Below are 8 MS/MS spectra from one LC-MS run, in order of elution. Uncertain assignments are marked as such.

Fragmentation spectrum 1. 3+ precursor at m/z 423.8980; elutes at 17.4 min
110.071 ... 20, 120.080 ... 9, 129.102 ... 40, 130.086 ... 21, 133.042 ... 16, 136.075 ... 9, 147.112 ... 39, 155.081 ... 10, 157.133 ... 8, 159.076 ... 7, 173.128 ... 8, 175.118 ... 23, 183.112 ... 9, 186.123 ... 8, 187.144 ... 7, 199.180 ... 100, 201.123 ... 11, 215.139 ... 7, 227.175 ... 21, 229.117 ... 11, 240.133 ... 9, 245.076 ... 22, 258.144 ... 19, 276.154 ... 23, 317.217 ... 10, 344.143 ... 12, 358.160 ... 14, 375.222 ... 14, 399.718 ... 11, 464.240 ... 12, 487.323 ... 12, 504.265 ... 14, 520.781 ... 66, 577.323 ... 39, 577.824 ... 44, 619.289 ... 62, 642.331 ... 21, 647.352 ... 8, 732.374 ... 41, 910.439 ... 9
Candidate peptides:
* GGTVALSHDATIK, about even, 60%
Precursor neutral mass: 1268.672 Da
Assigned peaks: 147.112 [y1+ +K] | 129.102 [y1-H2O+] | 130.086 [y1-NH3+] | 110.071 [imm(H)]

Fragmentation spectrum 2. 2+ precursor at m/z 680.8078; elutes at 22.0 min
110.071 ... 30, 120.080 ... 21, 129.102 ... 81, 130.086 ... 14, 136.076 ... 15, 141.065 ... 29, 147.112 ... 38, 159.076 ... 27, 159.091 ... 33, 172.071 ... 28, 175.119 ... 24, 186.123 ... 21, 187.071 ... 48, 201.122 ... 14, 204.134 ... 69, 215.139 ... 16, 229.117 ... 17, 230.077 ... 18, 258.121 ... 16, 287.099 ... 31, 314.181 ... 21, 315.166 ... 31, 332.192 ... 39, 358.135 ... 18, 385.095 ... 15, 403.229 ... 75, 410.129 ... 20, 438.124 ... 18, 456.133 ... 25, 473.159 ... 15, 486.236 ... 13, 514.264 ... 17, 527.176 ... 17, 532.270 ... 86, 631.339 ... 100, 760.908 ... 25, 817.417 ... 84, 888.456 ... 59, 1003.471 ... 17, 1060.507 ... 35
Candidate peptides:
* ADNGDAWVEAQGK, almost certain, 99%
Modifications: none | Error: -3.3 ppm | Precursor neutral mass: 1359.601 Da | Residues whose order the peaks leave open: A1-D2
Assigned peaks: 147.112 [y1+ +K] | 204.134 [y2+ +G] | 332.192 [y3+ +Q] | 403.229 [y4+ +A] | 532.270 [y5+ +E] | 631.339 [y6+ +V] | 817.417 [y7+ +W] | 888.456 [y8+ +A] | 1060.507 [y10+ +GD] | 187.071 [b2+ +AD] | 358.135 [b4+ +NG] | 473.159 [b5+ +D] | 129.102 [y1-H2O+] | 130.086 [y1-NH3+] | 186.123 [y2-H2O+] | 314.181 [y3-H2O+] | 315.166 [y3-NH3+] | 514.264 [y5-H2O+] | 456.133 [b5-NH3+] | 527.176 [b6-NH3+] | 159.076 [a2+] | 172.071 [NG internal] | 201.122 [VE-CO internal] | 229.117 [VE internal] | 230.077 [DN internal] | 258.121 [AW internal] | 287.099 [DNG internal] | 486.236 [AWVE internal] | 159.091 [imm(W)]

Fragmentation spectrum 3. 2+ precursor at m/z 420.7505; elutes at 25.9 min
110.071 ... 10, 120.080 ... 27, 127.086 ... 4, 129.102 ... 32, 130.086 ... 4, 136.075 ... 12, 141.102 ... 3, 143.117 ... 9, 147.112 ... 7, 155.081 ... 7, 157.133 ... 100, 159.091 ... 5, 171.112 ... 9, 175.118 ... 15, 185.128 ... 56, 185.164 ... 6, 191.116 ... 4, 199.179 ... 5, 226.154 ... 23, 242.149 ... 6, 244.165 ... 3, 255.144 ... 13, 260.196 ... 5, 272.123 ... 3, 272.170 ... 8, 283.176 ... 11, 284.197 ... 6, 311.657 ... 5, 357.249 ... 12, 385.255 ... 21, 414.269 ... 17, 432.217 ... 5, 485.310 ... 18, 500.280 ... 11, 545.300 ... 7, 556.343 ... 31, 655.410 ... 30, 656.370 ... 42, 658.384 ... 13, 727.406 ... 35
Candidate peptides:
* IAGVDLPR, highly likely, 95%
Modifications: none | Error: -0.1 ppm | Precursor neutral mass: 839.486 Da | Residues whose order the peaks leave open: none
Assigned peaks: 175.118 [y1+ +R] | 272.170 [y2+ +P] | 385.255 [y3+ +L] | 500.280 [y4+ +D] | 656.370 [y6+ +GV] | 727.406 [y7+ +A] | 185.128 [b2+ +IA] | 242.149 [b3+ +G] | 255.144 [y2-NH3+] | 157.133 [a2+] | 272.123 [GVD internal]
Likely also present: ALVAAGPKL (2+, m/z 420.27): 260.196 [y2+] | 284.197 [b3+] | 357.249 [y3+] | 414.269 [y4+] | 485.310 [y5+] | 556.343 [y6+] | 655.410 [y7+]

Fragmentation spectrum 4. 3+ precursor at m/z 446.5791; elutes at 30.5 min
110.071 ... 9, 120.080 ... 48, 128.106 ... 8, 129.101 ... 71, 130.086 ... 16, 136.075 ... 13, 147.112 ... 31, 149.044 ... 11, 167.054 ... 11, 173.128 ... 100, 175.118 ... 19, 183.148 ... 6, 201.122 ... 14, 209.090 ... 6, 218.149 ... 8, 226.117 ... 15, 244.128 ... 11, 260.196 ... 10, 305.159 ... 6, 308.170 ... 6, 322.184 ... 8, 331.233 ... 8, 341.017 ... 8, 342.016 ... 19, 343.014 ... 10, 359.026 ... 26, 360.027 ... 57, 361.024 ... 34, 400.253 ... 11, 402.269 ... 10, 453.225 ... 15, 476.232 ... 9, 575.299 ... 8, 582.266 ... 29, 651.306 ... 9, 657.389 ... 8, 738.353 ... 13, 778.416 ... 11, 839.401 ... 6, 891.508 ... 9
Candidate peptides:
* KATVVTGVEMFR, almost certain, 99%
Modifications: none | Error: -1.4 ppm | Precursor neutral mass: 1336.715 Da | Residues whose order the peaks leave open: K1-V4
Assigned peaks: 175.118 [y1+ +R] | 322.184 [y2+ +F] | 453.225 [y3+ +M] | 582.266 [y4+ +E] | 738.353 [y6+ +GV] | 839.401 [y7+ +T] | 400.253 [b4+] | 657.389 [b7+ +VTG] | 305.159 [y2-NH3+] | 120.080 [imm(F)]

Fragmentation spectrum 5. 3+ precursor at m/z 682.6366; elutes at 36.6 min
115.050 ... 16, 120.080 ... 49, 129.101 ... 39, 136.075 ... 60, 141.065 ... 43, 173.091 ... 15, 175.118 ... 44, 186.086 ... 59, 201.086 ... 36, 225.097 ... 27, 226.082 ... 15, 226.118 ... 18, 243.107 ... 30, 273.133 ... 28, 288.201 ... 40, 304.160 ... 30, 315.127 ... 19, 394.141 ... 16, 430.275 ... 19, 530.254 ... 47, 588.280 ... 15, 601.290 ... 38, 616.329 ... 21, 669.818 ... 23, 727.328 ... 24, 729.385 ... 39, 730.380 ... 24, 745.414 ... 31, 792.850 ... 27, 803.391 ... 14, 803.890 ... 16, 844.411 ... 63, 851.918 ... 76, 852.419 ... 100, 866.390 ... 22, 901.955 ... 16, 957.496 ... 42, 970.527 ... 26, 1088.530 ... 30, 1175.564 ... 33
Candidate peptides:
* GGAEFMDYSMIDKAPEER, almost certain, 99%
Modifications: none | Error: +0.5 ppm | Precursor neutral mass: 2044.888 Da | Residues whose order the peaks leave open: P15-E16
Assigned peaks: 175.118 [y1+ +R] | 304.160 [y2+ +E] | 530.254 [y4+ +PE] | 601.290 [y5+ +A] | 729.385 [y6+ +K] | 844.411 [y7+ +D] | 957.496 [y8+ +I] | 1088.530 [y9+ +M] | 1175.564 [y10+ +S] | 588.280 [y10++] | 669.818 [y11++ +Y] | 727.328 [y12++ +D] | 792.850 [y13++ +M] | 866.390 [y14++ +F] | 115.050 [b2+ +GG] | 186.086 [b3+ +A] | 315.127 [b4+ +E] | 173.091 [AE-CO internal] | 201.086 [AE internal] | 394.141 [FMD internal] | 120.080 [imm(F)] | 136.075 [imm(Y)]

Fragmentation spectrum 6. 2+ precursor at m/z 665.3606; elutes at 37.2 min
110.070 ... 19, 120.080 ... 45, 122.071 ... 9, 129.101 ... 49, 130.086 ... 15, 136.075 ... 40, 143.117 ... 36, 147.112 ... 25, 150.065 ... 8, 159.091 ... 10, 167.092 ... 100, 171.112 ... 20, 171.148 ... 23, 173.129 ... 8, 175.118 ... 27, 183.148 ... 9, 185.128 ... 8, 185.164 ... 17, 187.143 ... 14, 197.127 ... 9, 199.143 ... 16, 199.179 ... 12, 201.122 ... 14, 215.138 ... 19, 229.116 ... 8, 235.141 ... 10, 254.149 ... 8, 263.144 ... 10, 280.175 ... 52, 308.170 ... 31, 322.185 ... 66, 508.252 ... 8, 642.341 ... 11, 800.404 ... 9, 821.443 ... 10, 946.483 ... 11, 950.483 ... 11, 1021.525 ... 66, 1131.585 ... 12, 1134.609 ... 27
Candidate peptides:
* VVAADTLEELAAK, about even, 60%
Precursor neutral mass: 1328.707 Da
Assigned peaks: 147.112 [y1+ +K] | 1131.585 [y11+] | 199.143 [b2+ +VV] | 129.101 [y1-H2O+] | 130.086 [y1-NH3+] | 201.122 [y2-NH3+] | 642.341 [y6-H2O+] | 171.148 [a2+]

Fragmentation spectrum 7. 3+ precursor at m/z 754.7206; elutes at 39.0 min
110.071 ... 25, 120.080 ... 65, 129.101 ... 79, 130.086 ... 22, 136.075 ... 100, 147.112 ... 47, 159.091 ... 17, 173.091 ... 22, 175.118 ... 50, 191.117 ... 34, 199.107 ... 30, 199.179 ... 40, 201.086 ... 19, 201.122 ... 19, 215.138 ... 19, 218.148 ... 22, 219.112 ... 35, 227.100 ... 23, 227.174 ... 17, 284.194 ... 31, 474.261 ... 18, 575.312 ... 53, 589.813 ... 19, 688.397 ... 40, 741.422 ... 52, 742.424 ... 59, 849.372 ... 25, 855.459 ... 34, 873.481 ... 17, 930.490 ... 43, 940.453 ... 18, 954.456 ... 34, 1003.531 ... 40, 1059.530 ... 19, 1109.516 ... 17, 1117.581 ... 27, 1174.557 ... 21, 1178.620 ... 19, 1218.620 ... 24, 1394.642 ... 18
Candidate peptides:
* LIGAPPGYVGYDEGGQLTEAVR, almost certain, 99%
Modifications: none | Error: +3.2 ppm | Precursor neutral mass: 2261.140 Da | Residues whose order the peaks leave open: P5-V9, G10-Y11, G15-Q16, E19-V21
Assigned peaks: 175.118 [y1+ +R] | 474.261 [y4+ +EAV] | 575.312 [y5+ +T] | 688.397 [y6+ +L] | 873.481 [y8+ +GQ] | 930.490 [y9+ +G] | 1059.530 [y10+ +E] | 1174.557 [y11+ +D] | 1394.642 [y13+ +GY] | 954.456 [y18++] | 227.174 [b2+ +LI] | 284.194 [b3+ +G] | 855.459 [y8-H2O+] | 199.179 [a2+] | 173.091 [EA-CO internal] | 201.086 [EA internal] | 215.138 [LT internal] | 136.075 [imm(Y)]

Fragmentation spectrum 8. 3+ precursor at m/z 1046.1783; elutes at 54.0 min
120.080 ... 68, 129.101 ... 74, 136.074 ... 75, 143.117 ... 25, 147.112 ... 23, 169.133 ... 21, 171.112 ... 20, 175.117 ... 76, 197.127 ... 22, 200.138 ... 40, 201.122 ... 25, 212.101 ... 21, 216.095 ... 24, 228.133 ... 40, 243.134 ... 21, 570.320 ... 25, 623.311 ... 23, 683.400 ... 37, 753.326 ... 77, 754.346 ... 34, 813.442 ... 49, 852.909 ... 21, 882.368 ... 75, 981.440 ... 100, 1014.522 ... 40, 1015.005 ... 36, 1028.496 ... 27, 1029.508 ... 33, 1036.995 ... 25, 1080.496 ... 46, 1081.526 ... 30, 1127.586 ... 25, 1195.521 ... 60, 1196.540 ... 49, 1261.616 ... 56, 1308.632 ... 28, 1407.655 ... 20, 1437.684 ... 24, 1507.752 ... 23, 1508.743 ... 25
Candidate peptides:
* VGKEGVITVEDGTGLQDELDVVEGMQFDR as its M+1 isotope, more likely than not, 65%
* VGKEGVITVEDGTGLEDELDVVEGMQFDR, less likely, 20%
* VGKEGVITVEEGSGLENELDVVEGMQFDR as its M+1 isotope, less likely, 5%
Precursor neutral mass: 3135.513 Da (M+1 peak)
Assigned peaks for the first candidate: 175.117 [y1+ +R] | 753.326 [y6+] | 882.368 [y7+ +E] | 981.440 [y8+ +V] | 1080.496 [y9+ +V] | 1195.521 [y10+ +D] | 1308.632 [y11+ +L] | 570.320 [b6+] | 683.400 [b7+ +I] | 1127.586 [b11+] | 1028.496 [b20++] | 129.101 [a2+] | 143.117 [GL-CO internal] | 171.112 [GL internal] | 201.122 [TV internal] | 216.095 [GTG internal] | 243.134 [EL internal] | 120.080 [imm(F)]

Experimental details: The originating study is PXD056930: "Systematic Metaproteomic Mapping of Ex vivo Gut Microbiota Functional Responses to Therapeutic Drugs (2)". Cleaved with trypsin. Acquisition: HCD on Orbitrap Exploris 480.